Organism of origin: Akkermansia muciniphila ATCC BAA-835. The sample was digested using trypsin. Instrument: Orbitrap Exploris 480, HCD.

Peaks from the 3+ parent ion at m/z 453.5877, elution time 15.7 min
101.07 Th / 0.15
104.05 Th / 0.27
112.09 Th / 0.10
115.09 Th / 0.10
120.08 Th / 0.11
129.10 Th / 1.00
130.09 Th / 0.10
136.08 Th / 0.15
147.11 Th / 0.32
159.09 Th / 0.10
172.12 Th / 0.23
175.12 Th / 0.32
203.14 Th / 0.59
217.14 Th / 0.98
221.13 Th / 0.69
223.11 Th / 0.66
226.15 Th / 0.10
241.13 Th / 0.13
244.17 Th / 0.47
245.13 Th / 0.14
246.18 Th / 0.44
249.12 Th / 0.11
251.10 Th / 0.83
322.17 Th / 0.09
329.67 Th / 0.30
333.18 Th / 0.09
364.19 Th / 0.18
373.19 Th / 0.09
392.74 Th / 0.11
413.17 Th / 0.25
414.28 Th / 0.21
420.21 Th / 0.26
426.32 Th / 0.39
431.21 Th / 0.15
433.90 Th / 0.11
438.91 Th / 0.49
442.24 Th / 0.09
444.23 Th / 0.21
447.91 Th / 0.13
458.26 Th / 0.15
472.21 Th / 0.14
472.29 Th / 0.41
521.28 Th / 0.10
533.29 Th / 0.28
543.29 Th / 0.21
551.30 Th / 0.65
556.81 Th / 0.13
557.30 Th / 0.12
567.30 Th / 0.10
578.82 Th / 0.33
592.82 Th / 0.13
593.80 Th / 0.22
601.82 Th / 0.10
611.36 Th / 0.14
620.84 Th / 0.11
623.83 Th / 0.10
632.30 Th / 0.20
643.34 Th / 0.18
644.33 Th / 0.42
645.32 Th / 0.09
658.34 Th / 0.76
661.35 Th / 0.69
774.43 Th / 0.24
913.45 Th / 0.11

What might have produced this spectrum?
#1 TRWMGVRPTVR	99%

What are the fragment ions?
175.12 (y1); 472.29 (y4); 392.74 (y7^2); 458.26 (y8^2); 551.30 (y9^2); 444.23 (b3); 632.30 (b5); 543.29 (b9^2); 592.82 (b10^2); 611.36 (y5-NH3); 620.84 (y10-NH3^2); 241.13 (b2-NH3); 447.91 (p-NH3^3); 104.05 (M immonium); 112.09 (R-NH3 immonium); 159.09 (W immonium)